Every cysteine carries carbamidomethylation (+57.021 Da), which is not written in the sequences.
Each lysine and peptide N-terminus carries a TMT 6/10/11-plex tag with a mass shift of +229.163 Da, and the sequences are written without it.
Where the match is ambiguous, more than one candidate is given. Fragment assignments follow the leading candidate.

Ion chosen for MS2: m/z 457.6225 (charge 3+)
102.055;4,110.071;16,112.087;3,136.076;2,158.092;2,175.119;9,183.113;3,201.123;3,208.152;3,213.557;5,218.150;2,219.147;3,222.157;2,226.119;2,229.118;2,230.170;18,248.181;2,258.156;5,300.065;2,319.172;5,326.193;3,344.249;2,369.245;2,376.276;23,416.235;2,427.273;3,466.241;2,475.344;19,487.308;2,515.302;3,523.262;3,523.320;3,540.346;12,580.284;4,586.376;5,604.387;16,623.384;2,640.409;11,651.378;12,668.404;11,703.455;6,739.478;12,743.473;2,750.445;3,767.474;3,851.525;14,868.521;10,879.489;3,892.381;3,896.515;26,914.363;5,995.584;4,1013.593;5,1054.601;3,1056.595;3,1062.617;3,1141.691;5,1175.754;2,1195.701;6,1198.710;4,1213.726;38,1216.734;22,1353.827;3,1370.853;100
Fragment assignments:
  376.276 y1 +K
  475.344 y2 +V
  604.387 y3 +E
  703.455 y4 +V
  540.346 b3 +RGP
  668.404 b4 +Q
  767.474 b5 +V
  896.515 b6 +E
  995.584 b7 +V
  586.376 y3-H2O
  523.320 b3-NH3
  651.378 b4-NH3
  326.193 b4-NH3^2
  750.445 b5-NH3
  879.489 b6-NH3
  640.409 a4
  739.478 a5
  868.521 a6
  1370.853 parent
  102.055 imm. E
  112.087 imm. R-NH3
  230.170 whole tag
Interpretation: RGPQVEVK
P(correct): 99%
Close rivals: none
Chemical formula: C55[13C]8H109N15[15N]2O16 | Calculated monoisotopic mass: 1369.8447 Da | Precursor mass error: +0.7 ppm | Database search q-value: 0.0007 | From protein: Periplakin (PPL, O60437) | Neutral mass: 1369.846 Da | Order not shown by the fragments: R1-P3

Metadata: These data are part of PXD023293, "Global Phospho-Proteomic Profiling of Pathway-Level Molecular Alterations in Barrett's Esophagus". The biological material was derived from Homo sapiens. Conditions of this sample: material: esophageal biopsy; multiplexed: Barrett's esophagus, paired adjacent normal and non-Barrett's control biopsies. The enzyme used for digestion was trypsin. Spectra were acquired on Q Exactive HF-X. Processing: isotope clusters collapsed and converted to charge 1; other peaks left as measured.